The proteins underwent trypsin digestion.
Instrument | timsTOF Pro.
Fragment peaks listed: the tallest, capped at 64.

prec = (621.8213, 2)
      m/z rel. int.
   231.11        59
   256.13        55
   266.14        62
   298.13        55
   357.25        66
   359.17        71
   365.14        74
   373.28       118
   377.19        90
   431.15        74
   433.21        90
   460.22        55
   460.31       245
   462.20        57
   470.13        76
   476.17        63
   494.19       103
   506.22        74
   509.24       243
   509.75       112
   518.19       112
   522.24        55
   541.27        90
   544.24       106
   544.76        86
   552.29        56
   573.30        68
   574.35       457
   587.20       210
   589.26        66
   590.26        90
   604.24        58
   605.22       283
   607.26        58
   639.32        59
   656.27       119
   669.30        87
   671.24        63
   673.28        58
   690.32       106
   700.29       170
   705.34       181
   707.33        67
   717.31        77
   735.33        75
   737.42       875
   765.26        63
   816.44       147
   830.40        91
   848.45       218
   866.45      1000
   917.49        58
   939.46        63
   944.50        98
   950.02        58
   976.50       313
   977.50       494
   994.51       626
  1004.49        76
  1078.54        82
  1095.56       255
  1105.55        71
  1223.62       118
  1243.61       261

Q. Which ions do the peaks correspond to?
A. 373.28 (y3 +LLK), 460.31 (y4 +S), 574.35 (y5 +N), 737.42 (y6 +Y), 866.45 (y7 +E), 994.51 (y8 +Q), 1095.56 (y9 +T), 377.19 (b3 +FTQ), 506.22 (b4 +E), 669.30 (b5 +Y), 848.45 (y7-H2O), 976.50 (y8-H2O), 977.50 (y8-NH3), 231.11 (b2-H2O), 359.17 (b3-H2O), 1078.54 (b9-H2O), 365.14 (internal YNS), 494.19 (internal EYNS)

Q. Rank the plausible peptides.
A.
* FTQEYNSLLK - 99%